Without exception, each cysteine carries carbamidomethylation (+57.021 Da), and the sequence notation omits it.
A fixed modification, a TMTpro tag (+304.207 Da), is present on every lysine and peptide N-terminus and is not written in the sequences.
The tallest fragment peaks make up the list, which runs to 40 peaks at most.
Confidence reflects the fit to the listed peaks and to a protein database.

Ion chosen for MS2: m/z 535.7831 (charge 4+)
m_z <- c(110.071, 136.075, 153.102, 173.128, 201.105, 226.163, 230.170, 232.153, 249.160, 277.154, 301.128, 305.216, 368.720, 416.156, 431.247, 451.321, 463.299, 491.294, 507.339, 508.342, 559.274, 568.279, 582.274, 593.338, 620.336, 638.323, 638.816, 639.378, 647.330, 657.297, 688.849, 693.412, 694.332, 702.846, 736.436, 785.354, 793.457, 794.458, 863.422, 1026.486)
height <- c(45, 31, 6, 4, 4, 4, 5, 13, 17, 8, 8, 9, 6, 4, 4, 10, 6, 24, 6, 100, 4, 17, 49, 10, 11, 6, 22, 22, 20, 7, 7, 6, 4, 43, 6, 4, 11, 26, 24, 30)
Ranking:
#1 WEQDYHLQPMGK (near certain)
Calculated monoisotopic mass: 2139.1068 Da | Matched intensity: 71% | Bond coverage: 10 of 11 | Source protein: Anoctamin-6 (ANO6, Q4KMQ2) | Species: Homo sapiens
Fragment matches: 451.321 is y1 +K, 226.163 is y1++, 508.342 is y2 +G, 639.378 is y3 +M, 736.436 is y4 +P, 368.720 is y4++, 491.294 is b1 +W, 620.336 is b2 +E, 863.422 is b4 +QD, 1026.486 is b5 +Y, 582.274 is b6++ +H, 638.816 is b7++ +L, 702.846 is b8++ +Q, 694.332 is b8-NH3++, 463.299 is a1, 301.128 is int YH, 416.156 is int DYH, 110.071 is immonium H, 136.075 is immonium Y, 305.216 is whole tag

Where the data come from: Material from Homo sapiens was analysed. Recorded for this sample: run type: fraction series; material: spinal cord tissue; extract: high-pH reversed-phase peptide fraction; fraction: 87. Digestion enzyme: trypsin. The mass spectrometer used was Orbitrap Astral, with HCD as the fragmentation method.